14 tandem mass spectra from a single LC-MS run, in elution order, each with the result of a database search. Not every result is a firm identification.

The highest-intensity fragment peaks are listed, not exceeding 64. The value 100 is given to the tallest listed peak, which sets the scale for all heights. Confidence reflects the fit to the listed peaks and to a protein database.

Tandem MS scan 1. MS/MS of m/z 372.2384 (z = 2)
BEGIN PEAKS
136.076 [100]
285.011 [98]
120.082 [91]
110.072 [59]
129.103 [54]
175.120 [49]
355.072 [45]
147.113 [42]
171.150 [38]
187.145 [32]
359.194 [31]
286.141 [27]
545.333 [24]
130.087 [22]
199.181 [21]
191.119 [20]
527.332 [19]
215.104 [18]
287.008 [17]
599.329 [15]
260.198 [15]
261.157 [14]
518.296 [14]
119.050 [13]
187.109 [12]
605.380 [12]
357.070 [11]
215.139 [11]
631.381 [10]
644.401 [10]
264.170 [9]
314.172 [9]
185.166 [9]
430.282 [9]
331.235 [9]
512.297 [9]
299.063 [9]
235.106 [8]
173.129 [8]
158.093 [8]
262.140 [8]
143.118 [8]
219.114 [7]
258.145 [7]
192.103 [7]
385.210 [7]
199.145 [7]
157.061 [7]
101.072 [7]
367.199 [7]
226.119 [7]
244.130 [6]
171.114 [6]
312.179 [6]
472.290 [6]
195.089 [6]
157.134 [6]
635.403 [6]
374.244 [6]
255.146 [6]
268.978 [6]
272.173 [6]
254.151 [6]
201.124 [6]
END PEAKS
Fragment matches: 147.113: y1 | 260.198: y2 | 331.235: y3 | 545.333: y5 | 644.401: y6 | 199.145: b2 | 314.172: b3 | 129.103: y1-18 | 130.087: y1-17 | 171.150: a2
Leading candidate: VVDVAIK
Confidence: 0.85
Other contenders: n/a
PTMs: none; Calculated mass: 742.4589 Da; Error: +4.5 ppm; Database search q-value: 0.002; Order taken from the database: none

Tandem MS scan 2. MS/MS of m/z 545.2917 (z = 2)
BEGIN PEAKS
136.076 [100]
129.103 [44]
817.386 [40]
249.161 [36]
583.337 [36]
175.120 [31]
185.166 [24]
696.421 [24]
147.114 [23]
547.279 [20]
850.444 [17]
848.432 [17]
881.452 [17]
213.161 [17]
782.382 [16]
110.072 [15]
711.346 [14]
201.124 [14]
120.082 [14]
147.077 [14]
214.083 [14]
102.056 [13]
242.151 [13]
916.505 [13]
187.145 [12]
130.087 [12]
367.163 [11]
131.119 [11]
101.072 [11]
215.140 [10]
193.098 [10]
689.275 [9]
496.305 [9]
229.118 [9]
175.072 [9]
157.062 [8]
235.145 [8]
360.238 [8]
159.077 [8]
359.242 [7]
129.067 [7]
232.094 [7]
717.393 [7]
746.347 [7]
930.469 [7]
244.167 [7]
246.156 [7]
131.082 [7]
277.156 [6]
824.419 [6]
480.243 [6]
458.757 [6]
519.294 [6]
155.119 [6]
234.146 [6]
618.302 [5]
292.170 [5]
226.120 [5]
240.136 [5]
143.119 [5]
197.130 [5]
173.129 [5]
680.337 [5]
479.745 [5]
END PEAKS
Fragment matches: 175.120: y1 | 360.238: y3 | 717.393: y6 | 848.432: y7 | 242.151: b2 | 479.745: y8-18^2 | 101.072: immonium Q | 102.056: immonium E
Leading candidate: IQMLEDGKR
Confidence: 0.50
Other contenders: n/a

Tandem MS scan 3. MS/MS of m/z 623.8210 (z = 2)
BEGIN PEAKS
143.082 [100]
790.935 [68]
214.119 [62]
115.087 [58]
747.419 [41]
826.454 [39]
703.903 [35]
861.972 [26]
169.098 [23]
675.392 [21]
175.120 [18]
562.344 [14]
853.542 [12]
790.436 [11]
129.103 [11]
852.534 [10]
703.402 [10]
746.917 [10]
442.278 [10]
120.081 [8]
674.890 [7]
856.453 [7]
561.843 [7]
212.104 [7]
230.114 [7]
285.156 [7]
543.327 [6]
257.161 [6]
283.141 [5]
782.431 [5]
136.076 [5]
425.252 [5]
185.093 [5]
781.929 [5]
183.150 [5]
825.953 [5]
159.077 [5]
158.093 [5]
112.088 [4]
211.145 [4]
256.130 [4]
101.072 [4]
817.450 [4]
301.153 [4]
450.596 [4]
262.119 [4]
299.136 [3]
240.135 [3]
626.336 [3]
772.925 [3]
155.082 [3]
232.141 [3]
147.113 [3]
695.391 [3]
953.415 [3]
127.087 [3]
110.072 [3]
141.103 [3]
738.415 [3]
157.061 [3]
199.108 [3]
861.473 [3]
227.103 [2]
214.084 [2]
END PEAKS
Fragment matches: no assignments
Leading candidate: unidentified

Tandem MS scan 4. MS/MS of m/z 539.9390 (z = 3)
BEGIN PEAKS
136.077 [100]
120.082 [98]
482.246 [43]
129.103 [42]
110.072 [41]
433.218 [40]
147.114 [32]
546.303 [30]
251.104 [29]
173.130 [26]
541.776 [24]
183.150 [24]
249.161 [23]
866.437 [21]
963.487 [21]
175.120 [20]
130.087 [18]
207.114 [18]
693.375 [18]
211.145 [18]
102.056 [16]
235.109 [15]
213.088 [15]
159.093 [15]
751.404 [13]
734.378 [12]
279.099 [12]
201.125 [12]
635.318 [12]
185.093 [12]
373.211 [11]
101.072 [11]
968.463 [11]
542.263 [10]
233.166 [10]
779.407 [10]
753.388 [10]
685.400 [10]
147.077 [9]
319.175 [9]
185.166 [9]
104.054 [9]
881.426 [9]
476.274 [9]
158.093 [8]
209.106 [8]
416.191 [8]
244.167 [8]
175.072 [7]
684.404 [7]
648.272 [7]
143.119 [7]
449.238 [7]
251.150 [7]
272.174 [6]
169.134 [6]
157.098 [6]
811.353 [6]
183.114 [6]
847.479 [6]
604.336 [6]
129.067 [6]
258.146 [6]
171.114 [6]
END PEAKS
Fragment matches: 175.120: y1 | 319.175: y3 | 433.218: y4 | 546.303: y5 | 693.375: y6 | 175.072: b2 | 811.353: b7 | 158.093: y1-17 | 416.191: y4-17 | 147.077: a2 | 102.056: immonium E | 120.082: immonium F | 136.077: immonium Y
Leading candidate: SSEDKYTLFLNGSR selected as M+1
Confidence: 0.99
Other contenders: n/a
PTMs: none; Calculated mass: 1615.7842 Da; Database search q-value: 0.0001; Order taken from the database: E3-T7, G12-S13

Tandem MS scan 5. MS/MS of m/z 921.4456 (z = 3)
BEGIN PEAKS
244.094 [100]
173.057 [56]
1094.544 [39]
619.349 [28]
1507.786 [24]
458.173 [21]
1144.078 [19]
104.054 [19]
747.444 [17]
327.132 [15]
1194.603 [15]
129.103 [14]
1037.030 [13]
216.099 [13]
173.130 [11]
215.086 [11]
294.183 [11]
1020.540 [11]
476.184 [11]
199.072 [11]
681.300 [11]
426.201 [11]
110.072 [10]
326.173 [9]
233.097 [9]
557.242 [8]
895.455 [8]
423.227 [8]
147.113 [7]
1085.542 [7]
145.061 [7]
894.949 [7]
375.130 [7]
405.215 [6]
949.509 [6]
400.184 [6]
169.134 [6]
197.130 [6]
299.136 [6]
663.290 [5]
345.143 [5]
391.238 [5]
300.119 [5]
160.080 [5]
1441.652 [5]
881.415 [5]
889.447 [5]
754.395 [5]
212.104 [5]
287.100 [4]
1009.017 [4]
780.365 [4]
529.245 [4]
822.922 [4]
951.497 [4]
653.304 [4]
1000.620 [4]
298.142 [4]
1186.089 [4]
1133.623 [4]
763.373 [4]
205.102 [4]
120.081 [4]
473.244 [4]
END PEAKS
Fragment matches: 147.113: y1 | 294.183: y2 | 423.227: y3 | 619.349: y5 | 747.444: y6 | 949.509: y8 | 1020.540: y9 | 1133.623: y10 | 1507.786: y13 | 754.395: y13^2 | 822.922: y14^2 | 894.949: y16^2 | 951.497: y17^2 | 1037.030: y19^2 | 1094.544: y20^2 | 1144.078: y21^2 | 1194.603: y22^2 | 173.057: b2 | 244.094: b3 | 476.184: b5 | 129.103: y1-18 | 405.215: y3-18 | 1085.542: y20-18^2 | 1186.089: y22-17^2 | 458.173: b5-18 | 557.242: b6-18 | 145.061: a2 | 216.099: a3 | 169.134: internal PV-28 | 197.130: internal PV | 205.102: internal MT-28 | 212.104: internal PN | 215.086: internal MT-18 | 233.097: internal MT | 287.100: internal N(deam)GN | 326.173: internal PVE | 400.184: internal N(deam)GNL | 473.244: internal PVEF | 104.054: immonium M | 110.072: immonium H | 120.081: immonium F | 895.455: y16^2+i
Leading candidate: DGAMTVN(deam)GNLGSHPNYLASDKPVEFK
Confidence: 0.95
Other contenders: n/a
PTMs: deamidation on N7; Calculated mass: 2761.3017 Da; Error: +4.8 ppm; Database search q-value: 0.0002; Order taken from the database: D1-G2, G8-N9, G11-S12, P14-Y16, S19-D20, P22-V23

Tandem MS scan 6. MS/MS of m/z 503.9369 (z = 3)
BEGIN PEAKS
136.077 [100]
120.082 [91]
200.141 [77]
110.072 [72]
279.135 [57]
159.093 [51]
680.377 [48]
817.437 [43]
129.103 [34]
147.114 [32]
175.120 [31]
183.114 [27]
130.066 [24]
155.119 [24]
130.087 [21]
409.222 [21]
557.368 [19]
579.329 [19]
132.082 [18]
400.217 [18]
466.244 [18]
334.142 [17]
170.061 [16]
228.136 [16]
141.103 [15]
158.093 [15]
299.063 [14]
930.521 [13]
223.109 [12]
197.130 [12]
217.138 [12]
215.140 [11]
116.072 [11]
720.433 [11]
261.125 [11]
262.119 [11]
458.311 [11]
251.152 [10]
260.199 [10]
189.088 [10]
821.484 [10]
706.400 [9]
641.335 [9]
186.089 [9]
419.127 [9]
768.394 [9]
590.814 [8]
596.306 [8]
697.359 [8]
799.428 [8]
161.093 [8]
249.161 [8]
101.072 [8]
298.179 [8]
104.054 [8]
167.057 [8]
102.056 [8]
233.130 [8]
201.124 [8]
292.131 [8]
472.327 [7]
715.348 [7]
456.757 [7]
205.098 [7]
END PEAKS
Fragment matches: 175.120: y1 | 466.244: y3 | 579.329: y4 | 680.377: y5 | 817.437: y6 | 409.222: y6^2 | 930.521: y7 | 590.814: y9^2 | 641.335: y10^2 | 228.136: b2 | 158.093: y1-17 | 799.428: y6-18 | 400.217: y6-18^2 | 456.757: y7-18^2 | 200.141: a2 | 161.093: internal TS-28 | 189.088: internal TS | 197.130: internal LT-18 | 215.140: internal LT | 251.152: internal LH | 292.131: internal YQ | 101.072: immonium Q | 110.072: immonium H | 136.077: immonium Y
Leading candidate: NLTSYLHTLYQR selected as M+1
Confidence: 0.99
Other contenders: n/a
PTMs: none; Calculated mass: 1507.7783 Da; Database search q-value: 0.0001; Order taken from the database: N1-L2, S4-Y5, Y10-Q11

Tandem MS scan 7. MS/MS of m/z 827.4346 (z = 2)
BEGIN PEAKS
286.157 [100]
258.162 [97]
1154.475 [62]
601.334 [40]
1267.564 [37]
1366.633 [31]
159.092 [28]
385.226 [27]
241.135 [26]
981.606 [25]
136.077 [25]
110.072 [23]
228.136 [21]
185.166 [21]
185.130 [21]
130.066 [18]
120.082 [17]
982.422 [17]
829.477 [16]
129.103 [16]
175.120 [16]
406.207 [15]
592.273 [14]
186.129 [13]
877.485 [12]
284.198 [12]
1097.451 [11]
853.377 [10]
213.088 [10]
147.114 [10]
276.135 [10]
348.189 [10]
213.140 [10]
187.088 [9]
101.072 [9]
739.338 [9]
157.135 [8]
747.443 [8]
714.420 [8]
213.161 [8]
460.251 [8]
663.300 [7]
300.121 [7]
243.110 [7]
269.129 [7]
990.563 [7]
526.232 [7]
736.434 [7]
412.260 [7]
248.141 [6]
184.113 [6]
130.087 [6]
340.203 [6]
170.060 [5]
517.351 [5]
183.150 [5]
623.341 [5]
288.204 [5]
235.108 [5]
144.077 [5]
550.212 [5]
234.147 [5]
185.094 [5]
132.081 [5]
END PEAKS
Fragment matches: 147.114: y1 | 348.189: y4 | 601.334: y7 | 714.420: y8 | 877.485: y9 | 990.563: y10 | 663.300: b6 | 129.103: y1-18 | 130.087: y1-17 | 183.150: a2 | 136.077: immonium Y
Leading candidate: IPDSSYIYLPGVSGGK selected as M+1
Confidence: 0.90
Other contenders: n/a
PTMs: none; Calculated mass: 1651.8457 Da; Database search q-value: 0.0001; Order taken from the database: I1-Y6, P10-V12, S13-G15

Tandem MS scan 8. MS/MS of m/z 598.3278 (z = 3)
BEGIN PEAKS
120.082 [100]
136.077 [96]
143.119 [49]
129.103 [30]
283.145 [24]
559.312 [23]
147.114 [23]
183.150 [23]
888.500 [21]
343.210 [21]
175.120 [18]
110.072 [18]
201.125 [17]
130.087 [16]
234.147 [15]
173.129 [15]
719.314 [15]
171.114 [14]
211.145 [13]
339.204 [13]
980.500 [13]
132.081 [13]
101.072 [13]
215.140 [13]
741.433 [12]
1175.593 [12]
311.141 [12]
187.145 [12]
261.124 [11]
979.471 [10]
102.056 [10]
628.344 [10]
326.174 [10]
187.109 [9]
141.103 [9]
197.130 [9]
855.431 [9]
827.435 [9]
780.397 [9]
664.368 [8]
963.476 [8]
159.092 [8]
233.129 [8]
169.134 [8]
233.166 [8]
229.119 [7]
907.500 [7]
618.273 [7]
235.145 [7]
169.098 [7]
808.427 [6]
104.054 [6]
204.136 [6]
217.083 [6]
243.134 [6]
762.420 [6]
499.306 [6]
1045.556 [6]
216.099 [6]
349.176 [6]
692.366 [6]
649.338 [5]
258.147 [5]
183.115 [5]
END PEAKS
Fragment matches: 147.114: y1 | 649.338: y6 | 762.420: y7 | 1045.556: y9 | 171.114: b2 | 129.103: y1-18 | 130.087: y1-17 | 827.435: b8-17 | 143.119: a2 | 258.147: internal GTV | 101.072: immonium Q | 104.054: immonium M | 136.077: immonium Y | 159.092: immonium W
Leading candidate: VAYVSQVPWIMNGTVK selected as M+1
Confidence: 0.75
Other contenders: n/a

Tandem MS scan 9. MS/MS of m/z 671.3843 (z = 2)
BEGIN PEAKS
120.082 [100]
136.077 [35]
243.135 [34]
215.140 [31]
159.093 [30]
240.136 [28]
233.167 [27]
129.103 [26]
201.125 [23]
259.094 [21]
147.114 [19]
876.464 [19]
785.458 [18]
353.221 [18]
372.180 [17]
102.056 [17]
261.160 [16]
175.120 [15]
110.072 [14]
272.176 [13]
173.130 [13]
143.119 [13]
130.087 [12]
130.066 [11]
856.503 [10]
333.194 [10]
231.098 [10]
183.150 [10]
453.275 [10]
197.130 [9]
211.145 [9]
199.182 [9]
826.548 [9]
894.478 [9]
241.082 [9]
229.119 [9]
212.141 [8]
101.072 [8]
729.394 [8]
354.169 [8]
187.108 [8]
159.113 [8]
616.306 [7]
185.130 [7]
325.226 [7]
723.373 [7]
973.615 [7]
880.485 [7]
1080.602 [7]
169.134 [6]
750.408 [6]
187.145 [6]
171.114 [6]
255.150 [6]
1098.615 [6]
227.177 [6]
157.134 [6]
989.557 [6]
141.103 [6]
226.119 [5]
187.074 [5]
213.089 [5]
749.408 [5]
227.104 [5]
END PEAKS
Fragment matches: 147.114: y1 | 333.194: y2 | 785.458: y6 | 856.503: y7 | 1098.615: y9 | 243.135: b2 | 372.180: b3 | 129.103: y1-18 | 130.087: y1-17 | 1080.602: y9-18 | 354.169: b3-18 | 215.140: a2 | 453.275: internal PLLE | 102.056: immonium E | 159.093: immonium W
Leading candidate: IEELAPLLEWK selected as M+1
Confidence: 0.99
Other contenders: n/a
PTMs: none; Calculated mass: 1339.7388 Da; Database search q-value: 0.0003; Order taken from the database: I1-E2, P6-E9

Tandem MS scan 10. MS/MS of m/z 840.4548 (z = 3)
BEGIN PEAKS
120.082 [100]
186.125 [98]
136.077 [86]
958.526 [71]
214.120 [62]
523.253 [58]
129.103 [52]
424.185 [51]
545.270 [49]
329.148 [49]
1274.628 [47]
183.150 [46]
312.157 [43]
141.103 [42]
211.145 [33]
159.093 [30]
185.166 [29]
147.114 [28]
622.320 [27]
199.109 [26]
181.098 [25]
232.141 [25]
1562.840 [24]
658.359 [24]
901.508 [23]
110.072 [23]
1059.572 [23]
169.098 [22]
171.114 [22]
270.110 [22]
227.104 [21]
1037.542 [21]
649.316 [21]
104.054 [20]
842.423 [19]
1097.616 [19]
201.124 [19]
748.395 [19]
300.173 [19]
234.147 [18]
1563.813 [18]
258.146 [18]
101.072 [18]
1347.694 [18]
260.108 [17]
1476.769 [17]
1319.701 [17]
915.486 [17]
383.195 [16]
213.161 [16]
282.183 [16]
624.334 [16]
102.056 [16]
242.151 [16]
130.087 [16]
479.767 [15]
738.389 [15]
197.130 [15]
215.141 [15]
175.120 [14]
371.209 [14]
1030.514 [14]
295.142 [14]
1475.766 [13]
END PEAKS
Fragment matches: 147.114: y1 | 958.526: y8 | 479.767: y8^2 | 242.151: b3 | 1059.572: b10 | 129.103: y1-18 | 130.087: y1-17 | 300.173: y5-17^2 | 842.423: y7-17 | 102.056: immonium E | 136.077: immonium Y
Leading candidate: IAGVYVDDILISAETVENINEIK selected as M+1
Confidence: 0.35
Other contenders: LTTVRTTTAPIPSGSSTTSQSIRR selected as M+1 0.05

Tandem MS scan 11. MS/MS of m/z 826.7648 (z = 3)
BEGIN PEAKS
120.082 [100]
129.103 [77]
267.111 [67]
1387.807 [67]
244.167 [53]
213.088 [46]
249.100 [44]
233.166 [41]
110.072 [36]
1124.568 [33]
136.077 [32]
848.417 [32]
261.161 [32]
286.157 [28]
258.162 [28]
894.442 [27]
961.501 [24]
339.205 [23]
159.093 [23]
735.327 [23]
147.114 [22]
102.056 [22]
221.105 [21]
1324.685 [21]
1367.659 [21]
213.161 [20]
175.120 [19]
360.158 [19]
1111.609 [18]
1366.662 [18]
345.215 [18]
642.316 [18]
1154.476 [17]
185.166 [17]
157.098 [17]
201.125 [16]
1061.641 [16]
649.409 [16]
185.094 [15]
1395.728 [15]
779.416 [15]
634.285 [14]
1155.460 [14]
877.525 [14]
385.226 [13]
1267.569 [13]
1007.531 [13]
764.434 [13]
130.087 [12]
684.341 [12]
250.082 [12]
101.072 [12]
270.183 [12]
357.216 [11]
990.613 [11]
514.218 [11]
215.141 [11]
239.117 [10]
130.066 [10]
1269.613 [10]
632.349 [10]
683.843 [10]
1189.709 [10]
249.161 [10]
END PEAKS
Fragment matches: 147.114: y1 | 244.167: y2 | 345.215: y3 | 632.349: y5 | 779.416: y6 | 894.442: y7 | 1007.531: y8 | 1269.613: y10 | 683.843: y11^2 | 157.098: b2 | 270.183: b3 | 357.216: b4 | 1111.609: b11 | 130.087: y1-17 | 339.205: b4-18 | 129.103: a2 | 360.158: internal PDF | 514.218: internal PSAEE | 102.056: immonium E | 120.082: immonium F | 159.093: immonium W | 684.341: y11^2+i
Leading candidate: GVISIKPSAEEPDFLDFTWTPK selected as M+1
Confidence: 0.99
Other contenders: n/a
PTMs: none; Calculated mass: 2476.2526 Da; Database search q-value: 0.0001; Order taken from the database: G1-V2, I5-E11, D13-F14, T18-W19

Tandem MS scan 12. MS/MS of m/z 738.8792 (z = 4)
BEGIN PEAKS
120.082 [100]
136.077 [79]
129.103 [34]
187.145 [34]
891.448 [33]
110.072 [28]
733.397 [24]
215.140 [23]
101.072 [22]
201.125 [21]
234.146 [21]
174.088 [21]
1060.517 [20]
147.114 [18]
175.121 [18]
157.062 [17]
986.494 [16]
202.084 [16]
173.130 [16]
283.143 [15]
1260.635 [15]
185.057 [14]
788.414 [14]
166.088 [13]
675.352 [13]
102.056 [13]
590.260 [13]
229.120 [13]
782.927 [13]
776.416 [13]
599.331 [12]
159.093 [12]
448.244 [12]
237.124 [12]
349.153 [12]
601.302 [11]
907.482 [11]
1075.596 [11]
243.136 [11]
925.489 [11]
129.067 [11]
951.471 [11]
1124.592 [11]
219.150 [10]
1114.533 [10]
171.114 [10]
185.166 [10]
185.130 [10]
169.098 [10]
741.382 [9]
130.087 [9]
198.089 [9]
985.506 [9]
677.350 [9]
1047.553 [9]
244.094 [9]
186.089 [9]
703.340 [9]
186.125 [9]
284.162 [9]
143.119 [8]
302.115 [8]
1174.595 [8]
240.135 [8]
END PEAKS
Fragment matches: 147.114: y1 | 234.146: y2 | 448.244: y4 | 776.416: y7 | 891.448: y8 | 202.084: b2 | 349.153: b3 | 129.103: y1-18 | 130.087: y1-17 | 185.057: b2-17 | 174.088: a2 | 110.072: immonium H | 120.082: immonium F | 136.077: immonium Y
Leading candidate: NSFSTTLHYALANVSLNNIDNTIDVSK selected as M+1
Confidence: 0.85
Other contenders: n/a
PTMs: none; Calculated mass: 2950.4672 Da; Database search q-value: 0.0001; Order taken from the database: N1-S2, S4-I19, N21-I23, D24-V25

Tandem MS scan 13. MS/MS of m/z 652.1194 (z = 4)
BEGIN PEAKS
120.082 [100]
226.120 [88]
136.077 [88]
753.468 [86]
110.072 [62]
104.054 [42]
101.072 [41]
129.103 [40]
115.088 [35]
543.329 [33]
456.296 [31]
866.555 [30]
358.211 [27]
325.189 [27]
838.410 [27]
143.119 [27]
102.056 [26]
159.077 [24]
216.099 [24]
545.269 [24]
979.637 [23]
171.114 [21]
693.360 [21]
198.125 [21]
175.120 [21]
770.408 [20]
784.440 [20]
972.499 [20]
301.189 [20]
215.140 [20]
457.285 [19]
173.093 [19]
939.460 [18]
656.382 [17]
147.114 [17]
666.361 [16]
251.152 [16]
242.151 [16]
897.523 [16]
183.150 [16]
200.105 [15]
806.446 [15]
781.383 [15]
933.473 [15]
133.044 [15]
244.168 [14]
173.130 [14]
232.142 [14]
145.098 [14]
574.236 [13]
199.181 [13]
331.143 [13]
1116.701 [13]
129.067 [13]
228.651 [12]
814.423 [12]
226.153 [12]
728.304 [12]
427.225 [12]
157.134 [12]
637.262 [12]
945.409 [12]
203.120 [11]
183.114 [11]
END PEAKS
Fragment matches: 175.120: y1 | 456.296: y4 | 228.651: y4^2 | 543.329: y5 | 753.468: y7 | 866.555: y8 | 979.637: y9 | 1116.701: y10 | 216.099: b2 | 770.408: b7 | 933.473: b8 | 427.225: internal PSIE | 102.056: immonium E | 110.072: immonium H | 136.077: immonium Y
Leading candidate: TNKPSIEYLAEELHLLPISPAIR selected as M+1
Confidence: 0.90
Other contenders: n/a
PTMs: none; Calculated mass: 2603.4323 Da; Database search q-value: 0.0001; Order taken from the database: T1-N2, K3-E7, L9-L13, P17-I18, P20-I22

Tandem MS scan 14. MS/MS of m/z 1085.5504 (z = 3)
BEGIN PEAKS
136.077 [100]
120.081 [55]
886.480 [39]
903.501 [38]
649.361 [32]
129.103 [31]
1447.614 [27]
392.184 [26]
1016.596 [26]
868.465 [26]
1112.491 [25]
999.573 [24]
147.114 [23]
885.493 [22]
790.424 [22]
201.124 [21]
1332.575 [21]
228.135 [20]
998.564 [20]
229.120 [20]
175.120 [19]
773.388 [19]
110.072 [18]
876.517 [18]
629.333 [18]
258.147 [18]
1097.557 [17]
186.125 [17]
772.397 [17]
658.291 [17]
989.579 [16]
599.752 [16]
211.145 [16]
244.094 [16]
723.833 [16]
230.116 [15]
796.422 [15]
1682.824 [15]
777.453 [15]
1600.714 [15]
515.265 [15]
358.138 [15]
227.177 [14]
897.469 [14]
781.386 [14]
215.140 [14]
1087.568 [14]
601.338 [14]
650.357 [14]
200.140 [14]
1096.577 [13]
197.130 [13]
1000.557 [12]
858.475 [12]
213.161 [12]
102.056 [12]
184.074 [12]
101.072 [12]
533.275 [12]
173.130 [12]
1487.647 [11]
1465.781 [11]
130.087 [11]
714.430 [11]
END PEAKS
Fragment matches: 175.120: y1 | 781.386: y6 | 1112.491: y9 | 1332.575: y11 | 1447.614: y12 | 102.056: immonium E | 136.077: immonium Y
Leading candidate: GETPELLNVLNIVITSIDGYSDENEYLSR selected as M+1
Confidence: 0.55
Other contenders: n/a

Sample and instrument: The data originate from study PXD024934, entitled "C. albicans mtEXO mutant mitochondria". organism=Candida albicans. The sample: material: isolated mitochondria; extract: FASP trypsin digest. Peptides were generated by digestion with trypsin. Mass spectrometer LTQ Orbitrap Elite, fragmentation HCD.